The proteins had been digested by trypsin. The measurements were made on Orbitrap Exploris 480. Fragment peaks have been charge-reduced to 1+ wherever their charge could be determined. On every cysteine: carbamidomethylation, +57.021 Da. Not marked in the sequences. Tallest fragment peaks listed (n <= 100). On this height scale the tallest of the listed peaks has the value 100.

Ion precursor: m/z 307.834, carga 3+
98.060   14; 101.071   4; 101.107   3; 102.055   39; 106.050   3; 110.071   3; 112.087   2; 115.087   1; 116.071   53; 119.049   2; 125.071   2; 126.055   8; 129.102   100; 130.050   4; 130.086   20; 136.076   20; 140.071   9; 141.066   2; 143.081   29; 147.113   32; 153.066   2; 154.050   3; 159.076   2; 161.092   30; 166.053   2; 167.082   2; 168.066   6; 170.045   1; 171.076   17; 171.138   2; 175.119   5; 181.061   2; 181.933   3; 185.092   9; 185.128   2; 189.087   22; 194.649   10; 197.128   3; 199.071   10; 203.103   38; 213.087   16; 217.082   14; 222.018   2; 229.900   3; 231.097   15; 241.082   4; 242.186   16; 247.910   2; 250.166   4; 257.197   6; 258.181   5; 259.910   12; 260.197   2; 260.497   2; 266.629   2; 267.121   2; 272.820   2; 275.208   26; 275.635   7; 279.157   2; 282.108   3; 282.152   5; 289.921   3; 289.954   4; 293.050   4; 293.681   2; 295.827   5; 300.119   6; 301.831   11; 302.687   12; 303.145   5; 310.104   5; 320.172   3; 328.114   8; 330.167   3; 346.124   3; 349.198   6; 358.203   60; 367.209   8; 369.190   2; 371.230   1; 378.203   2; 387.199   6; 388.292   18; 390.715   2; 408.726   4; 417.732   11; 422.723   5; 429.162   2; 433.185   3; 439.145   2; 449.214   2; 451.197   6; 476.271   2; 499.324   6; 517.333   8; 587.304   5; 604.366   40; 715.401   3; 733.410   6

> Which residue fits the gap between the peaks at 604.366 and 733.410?
Difference 129.044, in line with glutamate (E) (residue mass 129.043).

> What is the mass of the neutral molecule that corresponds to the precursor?
By the relation M = (m/z − 1.00728) × 3, M is 920.480 Da.

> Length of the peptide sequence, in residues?
Its length is 8 residues.

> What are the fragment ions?
147.113 = y1 +K, 275.208 = y2 +K, 388.292 = y3 +L, 194.649 = y3(2+), 517.333 = y4 +E, 604.366 = y5 +S, 302.687 = y5(2+), 733.410 = y6 +E, 367.209 = y6(2+), 417.732 = y7(2+) +T, 189.087 = b2 +ST, 129.102 = y1-H2O, 130.086 = y1-NH3, 257.197 = y2-H2O, 258.181 = y2-NH3, 499.324 = y4-H2O, 250.166 = y4-H2O(2+), 293.681 = y5-H2O(2+), 715.401 = y6-H2O, 358.203 = y6-H2O(2+), 408.726 = y7-H2O(2+), 171.076 = b2-H2O, 300.119 = b3-H2O, 161.092 = a2, 301.831 = precursor-H2O(3+), 328.114 = internal-ESE-H2O, 330.167 = internal-SEL, 346.124 = internal-ESE, 371.230 = internal-ELK, 101.107 = K immonium, 102.055 = E immonium

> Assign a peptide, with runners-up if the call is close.
STESELKK
Assignment confidence: near certain

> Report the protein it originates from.
DNA repair protein RAD50 (RAD50, Q92878), residues 714 to 721.

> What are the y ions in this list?
y1, y2, y3, y4, y5, y6 and y7.